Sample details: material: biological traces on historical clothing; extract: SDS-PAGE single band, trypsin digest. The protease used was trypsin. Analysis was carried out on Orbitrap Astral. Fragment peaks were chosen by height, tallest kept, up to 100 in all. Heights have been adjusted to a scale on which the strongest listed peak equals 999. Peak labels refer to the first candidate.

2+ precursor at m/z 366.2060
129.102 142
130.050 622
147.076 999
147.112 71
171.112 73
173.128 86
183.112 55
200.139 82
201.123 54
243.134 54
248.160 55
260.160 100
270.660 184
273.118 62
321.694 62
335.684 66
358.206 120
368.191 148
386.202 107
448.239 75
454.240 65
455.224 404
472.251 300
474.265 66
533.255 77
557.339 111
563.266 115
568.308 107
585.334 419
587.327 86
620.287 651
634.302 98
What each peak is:
y1 +Q 147.076
y2 +I 260.160
b2 +KA 200.139
b4 +SA 358.206
b5 +N 472.251
b6 +I 585.334
y1-NH3 130.050
y2-NH3 243.134
b2-NH3 183.112
b5-H2O 454.240
b5-NH3 455.224
b6-NH3 568.308
a6 557.339
int SAN 273.118
int SANI 386.202
First choice: KASANIQ (prob. 95%)
Modified residues: none | Calculated mass: 730.3974 Da | Cleavages seen: 4 of 6 | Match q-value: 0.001 | Observed mass: 730.397 Da